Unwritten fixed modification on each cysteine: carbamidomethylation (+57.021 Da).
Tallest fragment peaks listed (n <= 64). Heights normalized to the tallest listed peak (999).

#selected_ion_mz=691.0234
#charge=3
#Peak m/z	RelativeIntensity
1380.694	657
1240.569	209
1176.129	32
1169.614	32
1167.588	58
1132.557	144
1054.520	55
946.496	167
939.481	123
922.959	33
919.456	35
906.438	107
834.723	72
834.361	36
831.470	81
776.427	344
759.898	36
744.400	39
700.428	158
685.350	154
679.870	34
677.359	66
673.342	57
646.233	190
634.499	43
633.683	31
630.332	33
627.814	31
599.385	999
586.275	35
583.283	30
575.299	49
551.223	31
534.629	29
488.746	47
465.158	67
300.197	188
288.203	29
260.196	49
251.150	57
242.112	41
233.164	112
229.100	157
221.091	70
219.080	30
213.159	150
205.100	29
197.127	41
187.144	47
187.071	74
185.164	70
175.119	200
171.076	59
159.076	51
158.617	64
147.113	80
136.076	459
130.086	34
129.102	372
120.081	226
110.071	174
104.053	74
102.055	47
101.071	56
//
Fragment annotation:
ion	m/z
y1	175.119
y2	288.203
y5	599.385
y5(2+)	300.197
y6	700.428
y7	831.470
y8	946.496
y10	1132.557
b6	677.359
b7	776.427
b8	939.481
b11	1240.569
p-NH3(3+)	685.350
int. GE-CO	159.076
int. GE	187.071
int. YG	221.091
int. YGED	465.158
E immonium	102.055
M immonium	104.053
Y immonium	136.076
Leading candidate: KGNTLYVYGEDMTPTLLR
Conf.: 99%
Modified residues: none
Chemical formula: C92H147N23O29S
Share of listed intensity explained: 50%
Backbone bonds with an ion: 9 of 17
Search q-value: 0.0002
Observed mass: 2070.048 Da

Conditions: Derived from Homo sapiens. Conditions of this sample: strain: HCT116; material: cells; treatment: DSP crosslinking; extract: immunoprecipitation, on-bead tryptic digest. Proteins were digested with trypsin. Instrument used: Q Exactive Plus. Fragment m/z values are singly charged equivalents where a charge could be assigned, and as recorded otherwise.